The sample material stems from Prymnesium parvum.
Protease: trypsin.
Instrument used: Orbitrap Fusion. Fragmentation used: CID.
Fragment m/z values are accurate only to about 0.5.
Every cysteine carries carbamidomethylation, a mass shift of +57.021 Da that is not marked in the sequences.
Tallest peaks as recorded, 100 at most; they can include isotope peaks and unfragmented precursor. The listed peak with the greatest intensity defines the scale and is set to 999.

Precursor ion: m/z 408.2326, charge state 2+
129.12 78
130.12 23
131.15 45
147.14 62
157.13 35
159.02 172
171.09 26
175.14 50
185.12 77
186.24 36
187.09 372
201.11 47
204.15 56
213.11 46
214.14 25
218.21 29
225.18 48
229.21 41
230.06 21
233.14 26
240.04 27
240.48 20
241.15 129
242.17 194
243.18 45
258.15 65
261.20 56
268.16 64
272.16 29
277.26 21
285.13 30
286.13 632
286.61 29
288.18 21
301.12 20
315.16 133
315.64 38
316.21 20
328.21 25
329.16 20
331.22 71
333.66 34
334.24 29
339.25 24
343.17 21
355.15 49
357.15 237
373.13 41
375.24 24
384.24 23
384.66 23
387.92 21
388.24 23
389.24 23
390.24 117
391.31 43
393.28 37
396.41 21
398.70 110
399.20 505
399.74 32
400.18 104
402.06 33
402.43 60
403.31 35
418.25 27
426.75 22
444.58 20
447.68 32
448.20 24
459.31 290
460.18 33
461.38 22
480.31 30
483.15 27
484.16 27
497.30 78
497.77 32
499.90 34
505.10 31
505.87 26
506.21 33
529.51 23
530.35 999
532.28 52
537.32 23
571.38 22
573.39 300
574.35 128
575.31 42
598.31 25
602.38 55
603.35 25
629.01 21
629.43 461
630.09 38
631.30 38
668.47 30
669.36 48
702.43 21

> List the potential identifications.
DAVAGALAK 0.99

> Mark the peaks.
mz,ion
147.14,y1
218.21,y2
331.22,y3
459.31,y5
530.35,y6
629.43,y7
315.16,y7++
187.09,b2
286.13,b3
357.15,b4
598.31,b7
669.36,b8
129.12,y1-H2O
268.16,b3-H2O
159.02,a2
258.15,a3
399.20,p-H2O++
460.18,y5 isotope

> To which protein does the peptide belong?
SAP domain-containing protein (AB1Y20_009436, A0AB34K5P4), residues 337 to 345.

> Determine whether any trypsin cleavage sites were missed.
No missed sites.

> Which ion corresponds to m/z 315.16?
The annotation at m/z 315.16 is y7++, which stands for the last 7 residues (VAGALAK), charge 2+.

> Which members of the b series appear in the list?
b2, b3, b4, b7 and b8.